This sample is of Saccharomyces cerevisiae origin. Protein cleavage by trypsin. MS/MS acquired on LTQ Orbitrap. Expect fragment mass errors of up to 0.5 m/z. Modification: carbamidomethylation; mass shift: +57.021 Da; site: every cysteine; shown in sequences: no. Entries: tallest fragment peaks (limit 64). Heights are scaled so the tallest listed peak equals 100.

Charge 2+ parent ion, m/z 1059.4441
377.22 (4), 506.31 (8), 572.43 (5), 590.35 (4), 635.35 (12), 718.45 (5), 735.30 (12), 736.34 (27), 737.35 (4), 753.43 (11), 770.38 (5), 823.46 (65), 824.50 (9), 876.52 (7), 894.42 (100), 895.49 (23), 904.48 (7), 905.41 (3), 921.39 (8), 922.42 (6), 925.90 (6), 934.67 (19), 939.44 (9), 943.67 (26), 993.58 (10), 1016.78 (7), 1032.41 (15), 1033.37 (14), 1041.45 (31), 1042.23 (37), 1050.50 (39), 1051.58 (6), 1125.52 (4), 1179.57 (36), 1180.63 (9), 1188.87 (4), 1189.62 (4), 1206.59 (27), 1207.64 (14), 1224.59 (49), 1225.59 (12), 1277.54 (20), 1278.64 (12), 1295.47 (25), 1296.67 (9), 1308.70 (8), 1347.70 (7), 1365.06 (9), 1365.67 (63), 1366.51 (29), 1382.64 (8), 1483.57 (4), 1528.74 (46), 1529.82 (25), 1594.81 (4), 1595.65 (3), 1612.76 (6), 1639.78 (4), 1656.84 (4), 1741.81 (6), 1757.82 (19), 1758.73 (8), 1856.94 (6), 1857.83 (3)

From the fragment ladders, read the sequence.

Since the precursor at m/z 1059.4441 has charge 2+, its neutral mass is 2116.874 Da.

Stepping through the y ions from the C-terminus, beginning from water plus a proton (19.018):
y? 377.22: +358.20 = a stretch that the mass alone does not identify
y? 506.31: +129.09 = E
y? 635.35: +129.04 = E
y? 823.46: +188.11 = a gap that may be G + M, or S + T (this step gives no order)
y? 894.42: +70.96 = A
y? 993.58: +99.16 = V
y? 1179.57: +185.99 = a gap that may be W, or A + D, or E + G, or S + V (this step gives no order)
y? 1308.70: +129.13 = E
y? 1365.67: +56.97 = G
y? 1528.74: +163.07 = Y
y? 1656.84: +128.10 = K/Q
y? 1757.82: +100.98 = T
Step from the final y ion to the whole peptide (MH+): 360.06 = a stretch that the mass alone does not identify

b ladder as read from the N-terminus, with a proton (1.007) as the base:
b? 590.35: +589.34 = a stretch that the mass alone does not identify
b? 753.43: +163.08 = Y
b? 939.44: +186.01 = a gap that may be W, or A + D, or E + G, or S + V (this step gives no order)
b? 1125.52: +186.08 = a gap that may be W, or A + D, or E + G, or S + V (this step gives no order)
b? 1224.59: +99.07 = V
b? 1295.47: +70.88 = A
b? 1382.64: +87.17 = S
b? 1483.57: +100.93 = T
b? 1612.76: +129.19 = E
b? 1741.81: +129.05 = E
b? 1856.94: +115.13 = D
Between the last b ion and the whole peptide (MH+ - H2O): 242.93 = a gap that may be D + K/Q, or E + N, or G + W, or R + S (this step gives no order)

Sequence with mass gaps: (360.06 Da)T(K/Q)YGE(186.08 Da)VASTEED(242.93 Da).

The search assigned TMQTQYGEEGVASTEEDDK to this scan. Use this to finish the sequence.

The gap of 360.06 is TMQ, calculated 360.147.
The gap of 186.08 is EG, calculated 186.064.
The gap of 242.93 is DK, calculated 243.122.
Total: 2116.874 Da calculated, 2116.874 Da from the precursor.

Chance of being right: 0.99
Annotated peaks: 377.22 [y3], 506.31 [y4], 635.35 [y5], 823.46 [y7], 894.42 [y8], 993.58 [y9], 1179.57 [y11], 1308.70 [y12], 1365.67 [y13], 1528.74 [y14], 1656.84 [y15], 1757.82 [y16], 943.67 [y17++], 590.35 [b5], 753.43 [b6], 939.44 [b8], 1125.52 [b10], 1224.59 [b11], 1295.47 [b12], 1382.64 [b13], 1483.57 [b14], 1612.76 [b15], 1741.81 [b16], 1856.94 [b17], 718.45 [y6-H2O], 876.52 [y8-H2O], 1032.41 [y10-H2O], 1347.70 [y13-H2O], 1639.78 [y15-NH3], 934.67 [y17-H2O++], 572.43 [b5-H2O], 735.30 [b6-H2O], 921.39 [b8-H2O], 1206.59 [b11-H2O], 1277.54 [b12-H2O], 1594.81 [b15-H2O], 736.34 [y6 or b6-NH3], 824.50 [y7 isotope], 895.49 [y8 isotope], 1180.63 [y11 isotope], 1207.64 [b11-H2O isotope], 1225.59 [b11 isotope], 1296.67 [b12 isotope], 1366.51 [y13 isotope], 1529.82 [y14 isotope], 1758.73 [y16 isotope], 1857.83 [b17 isotope]